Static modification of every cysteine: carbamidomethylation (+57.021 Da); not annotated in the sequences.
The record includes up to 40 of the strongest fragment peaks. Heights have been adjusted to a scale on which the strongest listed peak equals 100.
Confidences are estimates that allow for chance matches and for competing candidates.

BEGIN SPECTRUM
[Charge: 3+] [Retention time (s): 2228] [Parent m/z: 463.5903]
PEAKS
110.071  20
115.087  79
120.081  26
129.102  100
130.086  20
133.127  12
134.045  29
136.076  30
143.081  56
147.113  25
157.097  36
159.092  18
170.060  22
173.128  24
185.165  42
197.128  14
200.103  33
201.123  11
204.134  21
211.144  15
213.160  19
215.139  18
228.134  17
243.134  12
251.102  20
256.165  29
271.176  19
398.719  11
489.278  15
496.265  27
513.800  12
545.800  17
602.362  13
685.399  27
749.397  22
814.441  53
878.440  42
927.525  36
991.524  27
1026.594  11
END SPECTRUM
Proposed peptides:
* AAGVVLEM[Oxidation]IREGK | very high, 99%
Modified residues: oxidation on M8 | Formula: C59H105N17O19S | Calculated monoisotopic mass: 1387.7493 Da | Source protein: RuvB-like 2 (RUVBL2, Q9Y230) | Observed mass: 1387.749 Da | Order taken from the database: R10-E11
Matched peaks: y1-18 (129.102), a2 (115.087), b2 (143.081), y7-64 (814.441), y7 (878.440), y8-64 (927.525), b3 (200.103), internal GVV (256.165), y6-64 (685.399), y8^2 (496.265), y8 (991.524), y1 (147.113), y6 (749.397), y2 (204.134), y1-17 (130.086), internal AGV (228.134), y9^2 (545.800), y4 (489.278), y5 (602.362), y9-64^2 (513.800), y9-64 (1026.594)

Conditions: organism=Homo sapiens. Sample conditions: material: T lymphocyte nuclei; silac mix: resting vs IL-2 stimulated 5 min. The protease here was trypsin. Fragmentation | HCD.